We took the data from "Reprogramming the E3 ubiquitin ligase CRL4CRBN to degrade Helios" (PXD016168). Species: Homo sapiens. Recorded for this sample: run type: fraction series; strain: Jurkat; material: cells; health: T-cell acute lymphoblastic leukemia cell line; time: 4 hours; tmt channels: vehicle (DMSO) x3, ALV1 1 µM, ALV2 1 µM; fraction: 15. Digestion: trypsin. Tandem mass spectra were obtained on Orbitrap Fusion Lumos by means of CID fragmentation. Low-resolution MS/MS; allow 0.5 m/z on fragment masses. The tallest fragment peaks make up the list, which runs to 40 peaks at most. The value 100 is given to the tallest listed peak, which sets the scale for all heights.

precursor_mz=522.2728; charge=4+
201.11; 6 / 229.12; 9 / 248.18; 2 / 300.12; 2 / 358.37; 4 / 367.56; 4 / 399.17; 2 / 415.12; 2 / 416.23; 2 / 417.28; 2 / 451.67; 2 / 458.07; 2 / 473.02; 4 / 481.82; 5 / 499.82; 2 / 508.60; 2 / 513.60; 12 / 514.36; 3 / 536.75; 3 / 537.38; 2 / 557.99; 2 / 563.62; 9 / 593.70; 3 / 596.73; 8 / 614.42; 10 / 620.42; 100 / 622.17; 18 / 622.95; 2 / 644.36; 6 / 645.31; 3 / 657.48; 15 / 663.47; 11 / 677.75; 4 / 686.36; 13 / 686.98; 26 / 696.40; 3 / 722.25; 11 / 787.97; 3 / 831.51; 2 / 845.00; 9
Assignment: VEAVNMAEGIIHDTETK[TMT6plex] (0.99)
Elemental formula: C86[13C]4H149N22[15N]O31S
Calculated monoisotopic mass: 2085.0615 Da
Error: +0.3 ppm
Explained intensity: 64%
Taxon: Homo sapiens
Ion assignments: 201.11 (a2), 229.12 (b2), 415.12 (y9 3+), 458.07 (y10 3+), 481.82 (y11 3+), 536.75 (y7 2+), 563.62 (y13 3+), 593.70 (y8 2+), 596.73 (y14 3+), 620.42 (y15 3+), 622.17 (y9 2+), 644.36 (b6), 645.31 (b6 iso1), 663.47 (y16 3+), 686.36 (y10 2+), 722.25 (y11 2+)